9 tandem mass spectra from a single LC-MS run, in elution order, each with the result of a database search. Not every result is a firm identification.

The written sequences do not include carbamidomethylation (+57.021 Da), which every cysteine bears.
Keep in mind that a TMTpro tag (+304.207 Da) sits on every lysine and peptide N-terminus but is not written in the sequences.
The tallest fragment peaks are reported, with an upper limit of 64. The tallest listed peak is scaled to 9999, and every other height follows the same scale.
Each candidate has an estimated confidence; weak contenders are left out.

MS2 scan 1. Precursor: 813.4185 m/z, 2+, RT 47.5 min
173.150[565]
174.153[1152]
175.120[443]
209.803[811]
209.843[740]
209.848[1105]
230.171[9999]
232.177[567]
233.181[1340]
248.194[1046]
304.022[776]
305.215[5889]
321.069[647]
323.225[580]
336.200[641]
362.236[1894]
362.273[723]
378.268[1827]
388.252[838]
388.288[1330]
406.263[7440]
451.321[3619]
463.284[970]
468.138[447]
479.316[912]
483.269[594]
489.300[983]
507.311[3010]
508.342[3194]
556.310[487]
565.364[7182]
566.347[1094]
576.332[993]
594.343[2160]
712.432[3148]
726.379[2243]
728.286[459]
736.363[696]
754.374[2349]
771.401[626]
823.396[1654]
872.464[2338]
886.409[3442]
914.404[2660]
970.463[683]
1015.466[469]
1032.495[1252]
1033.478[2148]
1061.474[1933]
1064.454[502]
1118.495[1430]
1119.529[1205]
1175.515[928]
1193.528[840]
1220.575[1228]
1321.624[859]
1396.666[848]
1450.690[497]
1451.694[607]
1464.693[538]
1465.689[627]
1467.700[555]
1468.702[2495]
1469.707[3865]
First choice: TTSCCFGGK (0.99)
Mods: only the fixed ones | From protein: Regucalcin (Rgn, Q03336) | Protein's organism: Rattus norvegicus | Observed mass: 1624.822 Da
Fragment assignments:
* 305.22 = whole tag
* 321.07 = internal CC
* 378.27 = a1
* 406.26 = b1
* 451.32 = y1
* 468.14 = internal CCF
* 479.32 = a2
* 489.30 = b2-H2O
* 507.31 = b2
* 508.34 = y2
* 565.36 = y3
* 566.35 = a3
* 576.33 = b3-H2O
* 594.34 = b3
* 712.43 = y4
* 726.38 = a4
* 736.36 = b4-H2O
* 754.37 = b4
* 872.46 = y5
* 886.41 = a5
* 914.40 = b5
* 1015.47 = y6-NH3
* 1032.50 = y6
* 1033.48 = a6
* 1061.47 = b6
* 1118.50 = b7
* 1119.53 = y7
* 1175.52 = b8
* 1220.58 = y8

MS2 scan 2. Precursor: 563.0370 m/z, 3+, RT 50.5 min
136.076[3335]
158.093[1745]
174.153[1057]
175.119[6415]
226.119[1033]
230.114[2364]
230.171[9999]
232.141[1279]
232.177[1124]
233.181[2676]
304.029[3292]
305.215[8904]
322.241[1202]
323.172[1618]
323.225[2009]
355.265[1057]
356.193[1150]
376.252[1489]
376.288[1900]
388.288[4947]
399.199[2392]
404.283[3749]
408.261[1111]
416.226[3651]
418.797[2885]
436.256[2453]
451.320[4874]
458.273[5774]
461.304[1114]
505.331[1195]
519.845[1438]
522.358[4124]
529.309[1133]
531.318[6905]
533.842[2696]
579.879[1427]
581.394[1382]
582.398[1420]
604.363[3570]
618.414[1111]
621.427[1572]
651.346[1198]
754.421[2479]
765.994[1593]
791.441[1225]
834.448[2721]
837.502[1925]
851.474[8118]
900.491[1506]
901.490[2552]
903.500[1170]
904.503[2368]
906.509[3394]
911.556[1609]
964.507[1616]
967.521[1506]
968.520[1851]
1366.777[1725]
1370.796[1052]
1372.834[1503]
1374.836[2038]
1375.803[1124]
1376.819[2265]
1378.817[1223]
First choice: KLSEVAK (0.55); VTEKVAK (0.30)
Observed mass: 1686.089 Da
Fragment assignments for the leading candidate:
* 305.22 = whole tag
* 451.32 = y1
* 505.33 = y2-NH3
* 522.36 = y2
* 533.84 = b4^2
* 621.43 = y3
* 837.50 = y5

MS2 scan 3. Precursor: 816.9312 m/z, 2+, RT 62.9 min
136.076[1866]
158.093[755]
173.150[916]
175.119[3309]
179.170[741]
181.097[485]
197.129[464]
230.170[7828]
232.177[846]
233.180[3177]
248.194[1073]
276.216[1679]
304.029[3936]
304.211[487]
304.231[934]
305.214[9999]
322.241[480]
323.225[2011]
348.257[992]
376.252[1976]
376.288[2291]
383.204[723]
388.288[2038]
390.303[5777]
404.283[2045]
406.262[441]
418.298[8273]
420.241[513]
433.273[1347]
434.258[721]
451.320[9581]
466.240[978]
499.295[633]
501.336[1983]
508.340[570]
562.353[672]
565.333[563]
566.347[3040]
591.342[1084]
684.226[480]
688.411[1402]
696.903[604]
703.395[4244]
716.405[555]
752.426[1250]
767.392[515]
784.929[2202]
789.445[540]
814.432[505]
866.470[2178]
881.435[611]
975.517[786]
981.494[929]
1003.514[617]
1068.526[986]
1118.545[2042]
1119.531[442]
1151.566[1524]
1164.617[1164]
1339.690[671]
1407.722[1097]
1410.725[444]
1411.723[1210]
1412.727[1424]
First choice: LM[Oxidation]SDNWDK (0.99)
Mods: oxidation on M2 | Observed mass: 1631.848 Da
Fragment assignments:
* 305.21 = whole tag
* 390.30 = a1
* 418.30 = b1
* 451.32 = y1
* 501.34 = b2-CH4SO
* 565.33 = b2
* 566.35 = y2
* 703.40 = b4-CH4SO
* 752.43 = y3
* 767.39 = b4
* 784.93 = p-CH4SO^2
* 866.47 = y4
* 881.44 = b5
* 981.49 = y5
* 1003.51 = b6-CH4SO
* 1068.53 = y6
* 1118.55 = b7-CH4SO
* 1151.57 = y7-CH4SO

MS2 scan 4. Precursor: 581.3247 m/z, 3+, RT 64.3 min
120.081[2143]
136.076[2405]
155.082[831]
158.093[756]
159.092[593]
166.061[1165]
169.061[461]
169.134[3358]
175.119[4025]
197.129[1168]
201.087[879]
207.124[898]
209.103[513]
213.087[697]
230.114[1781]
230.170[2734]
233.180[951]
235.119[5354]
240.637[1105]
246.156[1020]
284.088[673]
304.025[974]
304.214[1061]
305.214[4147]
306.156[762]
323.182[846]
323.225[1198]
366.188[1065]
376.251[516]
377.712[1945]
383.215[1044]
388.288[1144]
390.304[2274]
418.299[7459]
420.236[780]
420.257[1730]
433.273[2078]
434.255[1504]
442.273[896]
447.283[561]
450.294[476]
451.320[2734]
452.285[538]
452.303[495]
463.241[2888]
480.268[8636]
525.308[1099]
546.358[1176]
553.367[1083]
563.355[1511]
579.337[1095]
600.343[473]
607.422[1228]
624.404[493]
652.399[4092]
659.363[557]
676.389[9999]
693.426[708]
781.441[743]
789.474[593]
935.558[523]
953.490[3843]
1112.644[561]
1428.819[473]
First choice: LYAEGDIPVPHAR (0.99)
Mods: only the fixed ones | From protein: Nicotinate-nucleotide pyrophosphorylase [carboxylating] (Qprt, Q5I0M2) | Protein's organism: Rattus norvegicus | Observed mass: 1740.952 Da
Fragment assignments:
* 136.08 = imm. Y
* 158.09 = y1-NH3
* 169.13 = internal PV-CO
* 175.12 = y1
* 197.13 = internal PV
* 201.09 = internal AE
* 207.12 = internal PH-CO
* 209.10 = internal HA
* 235.12 = internal PH
* 240.64 = y4^2
* 246.16 = y2
* 305.21 = whole tag
* 306.16 = internal PHA
* 366.19 = y3-NH3
* 383.22 = y3
* 390.30 = a1
* 418.30 = b1
* 463.24 = y4-NH3
* 480.27 = y4
* 553.37 = a2
* 563.36 = b2-H2O
* 579.34 = y5
* 624.40 = a3
* 652.40 = b3
* 659.36 = y6-NH3
* 676.39 = y6
* 781.44 = b4
* 789.47 = y7
* 953.49 = b6

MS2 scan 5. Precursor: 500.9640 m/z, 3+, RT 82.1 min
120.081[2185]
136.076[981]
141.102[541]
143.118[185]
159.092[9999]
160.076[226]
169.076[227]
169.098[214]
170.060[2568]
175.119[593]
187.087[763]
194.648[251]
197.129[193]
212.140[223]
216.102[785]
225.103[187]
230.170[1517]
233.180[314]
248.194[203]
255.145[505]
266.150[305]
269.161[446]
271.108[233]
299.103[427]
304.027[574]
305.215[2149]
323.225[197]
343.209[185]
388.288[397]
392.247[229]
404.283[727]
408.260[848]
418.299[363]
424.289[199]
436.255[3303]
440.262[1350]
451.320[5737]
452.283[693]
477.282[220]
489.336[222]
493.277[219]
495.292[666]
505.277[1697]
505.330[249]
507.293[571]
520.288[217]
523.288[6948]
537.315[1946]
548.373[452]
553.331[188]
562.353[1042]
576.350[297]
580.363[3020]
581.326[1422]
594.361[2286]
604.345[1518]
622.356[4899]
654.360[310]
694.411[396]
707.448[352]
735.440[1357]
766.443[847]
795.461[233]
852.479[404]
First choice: MSVIWEK (0.99)
Mods: only the fixed ones | From protein: Dihydropyrimidinase (Dpys, Q63150) | Protein's organism: Rattus norvegicus | Observed mass: 1499.870 Da
Fragment assignments:
* 159.09 = imm. W
* 305.22 = whole tag
* 408.26 = a1
* 436.26 = b1
* 451.32 = y1
* 495.29 = p-NH3^3
* 505.28 = b2-H2O
* 523.29 = b2
* 562.35 = y2-H2O
* 580.36 = y2
* 594.36 = a3
* 604.35 = b3-H2O
* 622.36 = b3
* 707.45 = a4
* 735.44 = b4
* 766.44 = y3

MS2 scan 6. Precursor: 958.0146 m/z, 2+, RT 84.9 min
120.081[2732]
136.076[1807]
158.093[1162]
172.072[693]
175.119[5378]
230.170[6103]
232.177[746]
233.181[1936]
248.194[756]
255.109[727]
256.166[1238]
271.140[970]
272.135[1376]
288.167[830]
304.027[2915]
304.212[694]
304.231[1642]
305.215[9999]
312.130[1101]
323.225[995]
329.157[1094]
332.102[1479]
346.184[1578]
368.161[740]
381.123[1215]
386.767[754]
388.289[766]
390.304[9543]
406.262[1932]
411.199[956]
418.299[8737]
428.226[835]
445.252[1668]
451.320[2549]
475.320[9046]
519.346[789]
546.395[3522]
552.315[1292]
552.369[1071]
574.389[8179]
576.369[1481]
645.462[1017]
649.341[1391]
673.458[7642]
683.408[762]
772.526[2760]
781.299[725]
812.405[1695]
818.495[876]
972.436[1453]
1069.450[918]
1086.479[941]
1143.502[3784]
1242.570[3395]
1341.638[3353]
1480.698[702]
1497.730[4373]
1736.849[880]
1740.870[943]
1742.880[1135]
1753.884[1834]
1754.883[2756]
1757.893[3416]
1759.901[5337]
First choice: IGVVVGNCYGFVGNR (0.99)
Mods: only the fixed ones | From protein: Peroxisomal bifunctional enzyme (Ehhadh, P07896) | Protein's organism: Rattus norvegicus | Observed mass: 1914.015 Da
Fragment assignments:
* 120.08 = imm. F
* 136.08 = imm. Y
* 158.09 = y1-NH3
* 172.07 = internal GN
* 175.12 = y1
* 256.17 = internal GVV
* 271.14 = internal VGN
* 272.14 = y2-NH3
* 305.22 = whole tag
* 329.16 = y3-NH3
* 332.10 = internal GNC
* 346.18 = y3
* 368.16 = internal YGF
* 381.12 = internal CYG
* 390.30 = a1
* 418.30 = b1
* 428.23 = y4-NH3
* 445.25 = y4
* 475.32 = b2
* 546.40 = a3
* 574.39 = b3
* 645.46 = a4
* 649.34 = y6
* 673.46 = b4
* 772.53 = b5
* 812.41 = y7
* 972.44 = y8
* 1069.45 = y9-NH3
* 1086.48 = y9
* 1143.50 = y10
* 1242.57 = y11
* 1341.64 = y12
* 1480.70 = y14-NH3
* 1497.73 = y14

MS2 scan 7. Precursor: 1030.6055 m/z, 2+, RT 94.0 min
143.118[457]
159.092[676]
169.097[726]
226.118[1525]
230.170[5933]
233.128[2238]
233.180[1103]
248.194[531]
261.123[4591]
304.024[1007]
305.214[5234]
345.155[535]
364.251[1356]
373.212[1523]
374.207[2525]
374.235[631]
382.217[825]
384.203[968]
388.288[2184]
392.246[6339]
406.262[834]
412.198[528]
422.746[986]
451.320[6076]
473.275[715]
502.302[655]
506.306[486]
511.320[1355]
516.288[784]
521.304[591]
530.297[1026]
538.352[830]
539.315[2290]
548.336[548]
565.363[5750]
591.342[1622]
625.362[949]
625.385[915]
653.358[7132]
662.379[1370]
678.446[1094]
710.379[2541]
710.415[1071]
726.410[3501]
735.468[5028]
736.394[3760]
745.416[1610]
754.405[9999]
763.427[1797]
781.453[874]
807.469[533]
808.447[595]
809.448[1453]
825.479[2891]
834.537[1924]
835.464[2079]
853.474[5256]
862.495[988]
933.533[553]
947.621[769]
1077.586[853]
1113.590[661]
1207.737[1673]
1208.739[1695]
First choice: SFNTVPYIVGINK (0.99)
Mods: only the fixed ones | Observed mass: 2059.196 Da
Fragment assignments:
* 233.13 = internal PY-CO
* 261.12 = internal PY
* 305.21 = whole tag
* 364.25 = a1
* 374.21 = internal PYI
* 392.25 = b1
* 451.32 = y1
* 473.28 = internal VPYI
* 511.32 = a2
* 521.30 = b2-H2O
* 530.30 = internal PYIVG
* 539.32 = b2
* 548.34 = y2-NH3
* 565.36 = y2
* 625.36 = a3
* 653.36 = b3
* 678.45 = y3
* 726.41 = a4
* 735.47 = y4
* 736.39 = b4-H2O
* 754.41 = b4
* 825.48 = a5
* 834.54 = y5
* 835.46 = b5-H2O
* 853.47 = b5
* 947.62 = y6
* 1113.59 = b7
* 1207.74 = y8
* 1208.74 = y8 13C

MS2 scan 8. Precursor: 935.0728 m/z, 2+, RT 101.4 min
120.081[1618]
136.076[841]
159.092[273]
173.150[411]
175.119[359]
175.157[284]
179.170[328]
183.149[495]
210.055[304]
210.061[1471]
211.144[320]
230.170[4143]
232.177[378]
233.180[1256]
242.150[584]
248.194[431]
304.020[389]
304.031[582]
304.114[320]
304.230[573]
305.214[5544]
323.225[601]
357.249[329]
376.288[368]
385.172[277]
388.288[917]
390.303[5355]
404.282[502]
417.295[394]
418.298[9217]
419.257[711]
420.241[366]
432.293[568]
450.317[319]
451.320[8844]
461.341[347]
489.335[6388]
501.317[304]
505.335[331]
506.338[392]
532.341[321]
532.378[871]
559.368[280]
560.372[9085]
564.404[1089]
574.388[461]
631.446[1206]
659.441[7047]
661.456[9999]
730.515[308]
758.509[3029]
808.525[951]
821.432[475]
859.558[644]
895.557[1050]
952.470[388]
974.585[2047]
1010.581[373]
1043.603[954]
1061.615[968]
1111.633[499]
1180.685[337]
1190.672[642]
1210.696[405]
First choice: IAAVVTDSFPLK (0.99)
Mods: only the fixed ones | From protein: Alpha-tocopherol transfer protein (Ttpa, P41034) | Protein's organism: Rattus norvegicus | Observed mass: 1868.131 Da
Fragment assignments:
* 120.08 = imm. F
* 183.15 = internal PL-CO
* 211.14 = internal PL
* 242.15 = internal AAV
* 304.11 = internal TDS
* 305.21 = whole tag
* 390.30 = a1
* 418.30 = b1
* 451.32 = y1
* 461.34 = a2
* 489.34 = b2
* 532.38 = a3
* 560.37 = b3
* 564.40 = y2
* 631.45 = a4
* 659.44 = b4
* 661.46 = y3
* 730.52 = a5
* 758.51 = b5
* 808.53 = y4
* 859.56 = b6
* 895.56 = y5
* 974.59 = b7
* 1010.58 = y6
* 1043.60 = b8-H2O
* 1061.62 = b8
* 1111.63 = y7
* 1190.67 = b9-H2O
* 1210.70 = y8

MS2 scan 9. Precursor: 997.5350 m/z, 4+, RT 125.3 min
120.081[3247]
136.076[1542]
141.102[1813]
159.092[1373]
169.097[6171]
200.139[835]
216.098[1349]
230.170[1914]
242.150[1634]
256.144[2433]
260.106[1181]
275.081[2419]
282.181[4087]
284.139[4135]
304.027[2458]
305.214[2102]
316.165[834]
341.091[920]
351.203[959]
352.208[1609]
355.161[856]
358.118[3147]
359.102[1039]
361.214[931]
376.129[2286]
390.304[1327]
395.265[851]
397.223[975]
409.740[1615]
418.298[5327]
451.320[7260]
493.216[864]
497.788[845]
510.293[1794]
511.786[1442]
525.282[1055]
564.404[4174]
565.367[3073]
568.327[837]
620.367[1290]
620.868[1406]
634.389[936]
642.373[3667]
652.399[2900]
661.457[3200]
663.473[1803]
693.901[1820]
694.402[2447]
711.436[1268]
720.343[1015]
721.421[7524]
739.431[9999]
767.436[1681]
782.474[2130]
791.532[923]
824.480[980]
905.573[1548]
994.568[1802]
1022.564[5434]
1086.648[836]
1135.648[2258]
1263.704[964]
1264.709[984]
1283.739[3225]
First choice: LFSSPWLQVCNTFPAIIDYFPGSHNQVLK (0.90)
Mods: only the fixed ones | From protein: Cytochrome P450 2C11 (Cyp2c11, P08683) | Protein's organism: Rattus norvegicus | Observed mass: 3986.111 Da
Fragment assignments:
* 120.08 = imm. F
* 136.08 = imm. Y
* 141.10 = internal PA-CO
* 159.09 = imm. W
* 169.10 = internal PA
* 216.10 = internal NT
* 242.15 = internal LQ
* 256.14 = internal PW-CO
* 260.11 = internal VC
* 275.08 = internal CN
* 282.18 = internal PAI
* 284.14 = internal PW
* 305.21 = whole tag
* 316.17 = internal FPA
* 358.12 = internal CNT-H2O
* 376.13 = internal CNT
* 390.30 = a1
* 395.27 = internal PAII
* 397.22 = internal PWL
* 418.30 = b1
* 451.32 = y1
* 493.22 = internal PGSHN
* 510.29 = internal PAIID
* 525.28 = internal PWLQ
* 564.40 = y2
* 565.37 = b2
* 634.39 = b3-H2O
* 642.37 = y9^2
* 652.40 = b3
* 663.47 = y3
* 711.44 = a4
* 721.42 = b4-H2O
* 739.43 = b4
* 791.53 = y4
* 905.57 = y5
* 994.57 = a6
* 1022.56 = b6
* 1135.65 = b7
* 1263.70 = b8
* 1264.71 = b8 13C
* 1283.74 = y9

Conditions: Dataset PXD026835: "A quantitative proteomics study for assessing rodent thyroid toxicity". The sample originates from Rattus norvegicus. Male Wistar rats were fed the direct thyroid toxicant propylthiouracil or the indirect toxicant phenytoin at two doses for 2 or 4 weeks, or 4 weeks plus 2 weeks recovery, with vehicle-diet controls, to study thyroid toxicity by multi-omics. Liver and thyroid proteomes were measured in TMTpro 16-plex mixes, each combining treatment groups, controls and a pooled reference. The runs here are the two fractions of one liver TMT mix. The digest was prepared with trypsin. These are HCD spectra acquired on Q Exactive HF.